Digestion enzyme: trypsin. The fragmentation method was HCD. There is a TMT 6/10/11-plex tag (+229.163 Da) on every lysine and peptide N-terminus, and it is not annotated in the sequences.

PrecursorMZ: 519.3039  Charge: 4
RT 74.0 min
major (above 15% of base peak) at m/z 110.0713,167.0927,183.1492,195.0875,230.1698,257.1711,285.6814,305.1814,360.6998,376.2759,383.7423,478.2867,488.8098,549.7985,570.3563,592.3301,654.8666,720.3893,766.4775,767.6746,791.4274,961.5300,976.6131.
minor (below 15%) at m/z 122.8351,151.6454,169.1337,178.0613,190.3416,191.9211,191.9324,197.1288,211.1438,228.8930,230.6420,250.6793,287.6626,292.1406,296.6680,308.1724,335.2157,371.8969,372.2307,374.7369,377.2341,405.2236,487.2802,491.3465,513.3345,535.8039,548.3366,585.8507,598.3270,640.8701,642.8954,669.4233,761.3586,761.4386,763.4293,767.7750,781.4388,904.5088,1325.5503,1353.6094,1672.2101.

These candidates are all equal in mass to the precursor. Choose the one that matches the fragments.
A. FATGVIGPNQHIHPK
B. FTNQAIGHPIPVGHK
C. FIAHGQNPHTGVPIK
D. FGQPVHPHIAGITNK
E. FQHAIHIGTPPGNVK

Answer: B, FTNQAIGHPIPVGHK.

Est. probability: 99%
Peak annotations: [(110.0713, "immonium H"), (167.0927, "internal GH-CO"), (169.1337, "internal PV-CO"), (183.1492, "internal PI-CO"), (195.0875, "internal GH"), (197.1288, "internal PV"), (211.1438, "internal PI"), (230.1698, "tag ion"), (257.1711, "y2++"), (285.6814, "y3++"), (292.1406, "internal GHP"), (308.1724, "internal IGH"), (335.2157, "y4++"), (371.8969, "y8+++"), (372.2307, "y8+++ iso1"), (376.2759, "y1"), (383.7423, "y5++"), (405.2236, "internal IGHP"), (478.2867, "b2"), (488.8098, "y7++"), (513.3345, "y2"), (549.7985, "b8++"), (570.3563, "y3"), (585.8507, "y9++"), (592.3301, "b3"), (598.3270, "b9++"), (654.8666, "b10++"), (669.4233, "y4"), (720.3893, "b4"), (763.4293, "a5"), (766.4775, "y5"), (781.4388, "b13++"), (791.4274, "b5"), (904.5088, "b6"), (961.5300, "b7"), (976.6131, "y7")]